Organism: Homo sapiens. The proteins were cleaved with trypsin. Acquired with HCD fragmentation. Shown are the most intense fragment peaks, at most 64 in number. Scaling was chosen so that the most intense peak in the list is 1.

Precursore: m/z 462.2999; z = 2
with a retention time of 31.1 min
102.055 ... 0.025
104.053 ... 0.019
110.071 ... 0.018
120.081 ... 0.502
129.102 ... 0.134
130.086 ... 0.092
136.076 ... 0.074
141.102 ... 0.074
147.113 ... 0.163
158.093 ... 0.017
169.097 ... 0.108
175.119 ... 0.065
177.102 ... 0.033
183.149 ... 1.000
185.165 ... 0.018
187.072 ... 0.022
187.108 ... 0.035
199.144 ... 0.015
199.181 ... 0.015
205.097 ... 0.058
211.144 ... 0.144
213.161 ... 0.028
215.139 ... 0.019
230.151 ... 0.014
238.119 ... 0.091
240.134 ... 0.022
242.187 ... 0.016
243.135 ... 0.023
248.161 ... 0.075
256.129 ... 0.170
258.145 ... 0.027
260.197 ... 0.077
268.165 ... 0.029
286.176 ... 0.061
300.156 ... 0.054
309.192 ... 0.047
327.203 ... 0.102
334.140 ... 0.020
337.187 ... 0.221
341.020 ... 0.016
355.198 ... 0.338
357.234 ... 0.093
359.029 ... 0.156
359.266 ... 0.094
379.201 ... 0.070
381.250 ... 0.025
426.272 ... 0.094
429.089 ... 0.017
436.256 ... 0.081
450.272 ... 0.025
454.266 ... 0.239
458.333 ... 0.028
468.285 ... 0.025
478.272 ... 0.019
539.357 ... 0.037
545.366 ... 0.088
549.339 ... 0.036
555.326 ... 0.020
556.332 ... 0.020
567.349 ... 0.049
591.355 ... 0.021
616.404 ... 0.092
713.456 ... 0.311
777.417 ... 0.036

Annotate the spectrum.
- 147.113: y1+
- 260.197: y2+
- 359.266: y3+
- 458.333: y4+
- 545.366: y5+
- 616.404: y6+
- 713.456: y7+
- 357.234: y7++
- 211.144: b2+
- 129.102: y1-H2O+
- 130.086: y1-NH3+
- 242.187: y2-H2O+
- 183.149: a2+
- 238.119: int. PAS-H2O
- 240.134: int. ASV-H2O
- 256.129: int. PAS
- 258.145: int. ASV
- 268.165: int. SVV-H2O
- 286.176: int. SVV
- 355.198: int. PASV
- 454.266: int. PASVV
- 567.349: int. PASVVL

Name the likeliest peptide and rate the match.
PIPASVVLK 99%

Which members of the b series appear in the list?
b2.

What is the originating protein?
A-kinase anchor protein 4 (AKAP4, Q5JQC9), residues 360 to 368.

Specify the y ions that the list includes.
y1, y2, y3, y4, y5, y6 and y7.